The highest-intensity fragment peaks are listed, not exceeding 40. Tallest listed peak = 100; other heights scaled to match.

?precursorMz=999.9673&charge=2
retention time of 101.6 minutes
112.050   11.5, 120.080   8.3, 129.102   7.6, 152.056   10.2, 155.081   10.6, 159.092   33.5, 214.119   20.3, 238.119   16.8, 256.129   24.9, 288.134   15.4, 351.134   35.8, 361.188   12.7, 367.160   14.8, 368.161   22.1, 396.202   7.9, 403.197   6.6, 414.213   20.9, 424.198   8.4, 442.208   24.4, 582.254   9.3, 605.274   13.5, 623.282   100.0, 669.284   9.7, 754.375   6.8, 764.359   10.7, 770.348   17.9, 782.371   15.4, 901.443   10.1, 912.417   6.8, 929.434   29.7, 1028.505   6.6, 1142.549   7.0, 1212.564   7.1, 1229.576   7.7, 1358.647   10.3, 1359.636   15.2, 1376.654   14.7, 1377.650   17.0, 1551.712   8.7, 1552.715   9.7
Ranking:
* VNFSPPGDTNSLFPGTWY (high)
Modifications: none
Chemical formula: C94H127N21O28
Monoisotopic mass: 1997.9159 Da
Precursor mass error: +2.1 ppm
From protein: Hydroxymethylglutaryl-CoA synthase, mitochondrial (HMGCS2, P54868)
Protein's organism: Homo sapiens
Order not shown by the fragments: V1-N2, P5-L12, P14-T16, W17-Y18
Fragment matches:
120.080  Imm-F
155.081  internal-PG
159.092  Imm-W
214.119  b2
238.119  internal-PGT-H2O
256.129  internal-PGT
288.134  internal-TW
361.188  b3
367.160  internal-PPGD
368.161  y2
403.197  internal-FPGT
442.208  internal-PGTW
582.254  internal-PPGDTN
605.274  y5-H2O
623.282  y5
770.348  y6
1212.564  b12-NH3
1229.576  b12
1358.647  b13-H2O
1376.654  b13
1377.650  b13 isotope
1551.712  y14
1552.715  y14 isotope

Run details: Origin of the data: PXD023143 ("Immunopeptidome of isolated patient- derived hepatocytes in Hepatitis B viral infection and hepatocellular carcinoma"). The sample under study is from Homo sapiens. The sample: extract: HLA-I bound peptides (immunoprecipitation). Take into account that no protease digestion was applied to these peptides. MS instrument: Orbitrap Fusion Lumos | fragmentation: HCD.